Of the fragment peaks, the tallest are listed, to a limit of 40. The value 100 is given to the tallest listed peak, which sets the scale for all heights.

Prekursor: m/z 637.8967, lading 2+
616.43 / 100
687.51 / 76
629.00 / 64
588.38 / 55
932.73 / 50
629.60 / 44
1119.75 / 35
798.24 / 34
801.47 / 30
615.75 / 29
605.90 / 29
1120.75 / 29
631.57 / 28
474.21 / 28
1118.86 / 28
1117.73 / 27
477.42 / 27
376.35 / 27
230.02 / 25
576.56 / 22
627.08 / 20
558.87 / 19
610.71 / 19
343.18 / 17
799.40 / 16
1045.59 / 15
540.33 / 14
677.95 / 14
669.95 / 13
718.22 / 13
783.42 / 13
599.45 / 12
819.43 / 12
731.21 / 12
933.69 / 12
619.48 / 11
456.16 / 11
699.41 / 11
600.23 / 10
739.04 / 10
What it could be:
* (tmt)-LMNPLTK(tmt) (confidence 0.95)
PTMs: a TMT 6/10/11-plex tag on the N-terminus and a TMT 6/10/11-plex tag on K7 | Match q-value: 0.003 | Observed mass: 1273.779 Da | Order taken from the database: P4-L5
Peak labels:
616.43 / 100 ?
687.51 / 76 y4
629.00 / 64 parent-H2O^2
588.38 / 55 b3
932.73 / 50 y6
629.60 / 44 ?
1119.75 / 35 ?
798.24 / 34 b5
801.47 / 30 y5
615.75 / 29 ?
605.90 / 29 ?
1120.75 / 29 ?
631.57 / 28 ?
474.21 / 28 b2
1118.86 / 28 ?
1117.73 / 27 ?
477.42 / 27 y2
376.35 / 27 y1
230.02 / 25 ?
576.56 / 22 ?
627.08 / 20 ?
558.87 / 19 ?
610.71 / 19 ?
343.18 / 17 b1
799.40 / 16 b5 isotope
1045.59 / 15 ?
540.33 / 14 ?
677.95 / 14 ?
669.95 / 13 ?
718.22 / 13 ?
783.42 / 13 ?
599.45 / 12 ?
819.43 / 12 ?
731.21 / 12 ?
933.69 / 12 y6 isotope
619.48 / 11 ?
456.16 / 11 b2-H2O
699.41 / 11 ?
600.23 / 10 ?
739.04 / 10 ?

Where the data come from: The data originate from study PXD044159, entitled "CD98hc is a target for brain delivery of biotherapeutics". Biological source: Homo sapiens. The protease here was trypsin. Data were collected with CID fragmentation on Orbitrap Fusion. Fragment masses are of low resolution, good to about 0.5 m/z.